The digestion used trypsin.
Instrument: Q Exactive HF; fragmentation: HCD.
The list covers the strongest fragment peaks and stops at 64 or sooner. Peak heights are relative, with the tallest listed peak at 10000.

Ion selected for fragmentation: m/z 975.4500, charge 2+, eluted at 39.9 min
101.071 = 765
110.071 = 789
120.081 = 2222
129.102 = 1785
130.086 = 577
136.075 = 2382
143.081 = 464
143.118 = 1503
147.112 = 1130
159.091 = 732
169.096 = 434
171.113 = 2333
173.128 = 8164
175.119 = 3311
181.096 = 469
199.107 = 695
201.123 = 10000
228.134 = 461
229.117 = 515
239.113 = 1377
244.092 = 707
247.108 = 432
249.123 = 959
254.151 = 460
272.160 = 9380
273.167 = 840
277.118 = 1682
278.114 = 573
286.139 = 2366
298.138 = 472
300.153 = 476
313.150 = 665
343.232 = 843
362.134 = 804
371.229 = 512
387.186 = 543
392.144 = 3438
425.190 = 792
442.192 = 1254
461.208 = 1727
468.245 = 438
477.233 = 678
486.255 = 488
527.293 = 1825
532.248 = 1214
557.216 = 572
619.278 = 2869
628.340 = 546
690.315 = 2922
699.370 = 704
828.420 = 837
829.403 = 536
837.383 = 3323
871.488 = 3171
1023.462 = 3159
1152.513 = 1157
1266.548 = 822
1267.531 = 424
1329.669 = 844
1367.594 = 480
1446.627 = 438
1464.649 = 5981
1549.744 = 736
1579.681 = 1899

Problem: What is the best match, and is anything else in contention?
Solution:
  TVAVDPTNEWFASAGNDR [0.99]

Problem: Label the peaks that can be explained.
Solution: 175.119 y1; 461.208 y4; 532.248 y5; 619.278 y6; 690.315 y7; 837.383 y8; 1023.462 y9; 1152.513 y10; 1266.548 y11; 1367.594 y12; 1464.649 y13; 1579.681 y14; 201.123 b2; 272.160 b3; 371.229 b4; 486.255 b5; 1446.627 y13-18; 254.151 b3-18; 468.245 b5-18; 173.128 a2; 343.232 a4; 143.118 int(VA-28); 171.113 int(VA); 181.096 int(PT-18); 199.107 int(PT); 244.092 int(NE); 286.139 int(AVD); 313.150 int(PTN); 442.192 int(PTNE); 120.081 immonium F; 159.091 immonium W

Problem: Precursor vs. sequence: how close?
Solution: The theoretical m/z is 975.4530, which gives an error of -3.1 ppm.

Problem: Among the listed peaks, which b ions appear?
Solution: b2, b3, b4 and b5.

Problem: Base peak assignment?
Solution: Ion b2 is the peak at m/z 201.123: the first 2 residues (TV), charge 1+.

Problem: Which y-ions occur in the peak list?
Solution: y1, y4, y5, y6, y7, y8, y9, y10, y11, y12, y13 and y14.